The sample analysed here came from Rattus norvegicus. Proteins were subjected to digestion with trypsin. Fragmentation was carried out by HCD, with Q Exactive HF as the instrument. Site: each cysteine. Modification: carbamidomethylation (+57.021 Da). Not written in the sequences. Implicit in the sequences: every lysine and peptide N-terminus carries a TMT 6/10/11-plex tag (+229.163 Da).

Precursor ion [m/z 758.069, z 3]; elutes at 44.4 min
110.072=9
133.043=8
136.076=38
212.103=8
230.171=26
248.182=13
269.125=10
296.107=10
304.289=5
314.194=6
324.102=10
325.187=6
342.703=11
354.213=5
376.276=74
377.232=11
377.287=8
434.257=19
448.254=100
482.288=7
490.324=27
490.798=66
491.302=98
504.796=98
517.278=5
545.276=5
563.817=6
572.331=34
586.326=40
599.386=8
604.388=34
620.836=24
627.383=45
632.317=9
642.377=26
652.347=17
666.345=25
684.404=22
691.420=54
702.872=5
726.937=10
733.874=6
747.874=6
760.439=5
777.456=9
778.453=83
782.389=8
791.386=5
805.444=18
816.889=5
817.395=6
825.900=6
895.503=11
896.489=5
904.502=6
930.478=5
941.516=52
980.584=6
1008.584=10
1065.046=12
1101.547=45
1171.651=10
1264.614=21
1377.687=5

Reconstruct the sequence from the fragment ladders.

Precursor m/z = 758.069, charge = 3+, neutral mass = 2271.185 Da.

In the y series, reading runs from the C-terminus and begins at water plus a proton (19.018):
y1 376.276: +357.258 = K(+229.16)
y2 491.302: +115.026 = D
y3 604.388: +113.086 = L/I
y4 691.420: +87.032 = S
y5 778.453: +87.033 = S
y6 941.516: +163.063 = Y
y7 1101.547: +160.031 = C(+57.02)
y8 1264.614: +163.067 = Y
y9 1377.687: +113.073 = L/I
Gap from the last y ion to MH+: 894.51 = a gap of unknown composition

b ladder, read from the N-terminal end, beginning with a proton (1.007):
b2 490.324: +489.317 = a mass that would fit F + L/I, after taking off the terminal +229.16
b3 627.383: +137.059 = H
b4 684.404: +57.021 = G
b6 895.503: +211.099 = a mass that would fit N + P
b7 1008.584: +113.081 = L/I
b8 1171.651: +163.067 = Y

Result: [489.317]HG[211.099]LYCYSSLDK, incomplete where a mass is shown. L is written for L/I.

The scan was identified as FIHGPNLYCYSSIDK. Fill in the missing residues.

(tmt)-FI weighs 489.315, for the gap of 489.317.
PN weighs 211.096, for the gap of 211.099.
Total: 2271.176 Da calculated, 2271.185 Da from the precursor.

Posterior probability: 0.99
Marked peaks:
448.254 → b6(2+)
504.796 → b7(2+)
491.302 → y2
778.453 → y5
376.276 → y1
691.420 → y4
941.516 → y6
627.383 → b3
1101.547 → y7
586.326 → b8(2+)
136.076 → Imm-Y
604.388 → y3
490.324 → b2
230.171 → intact tag
666.345 → b9(2+)
684.404 → b4
1264.614 → y8
342.703 → b4(2+)
895.503 → b6
324.102 → internal YC
269.125 → internal GPN
296.107 → internal YC-CO
1008.584 → b7
1171.651 → b8
110.072 → Imm-H
782.389 → b11-H2O(2+)
212.103 → internal PN
133.043 → Imm-C(cam)
599.386 → a3
747.874 → b10(2+)
314.194 → b3(2+)
825.900 → b12-H2O(2+)
980.584 → a7
325.187 → internal PNL
791.386 → b11(2+)
1377.687 → y9
760.439 → y5-H2O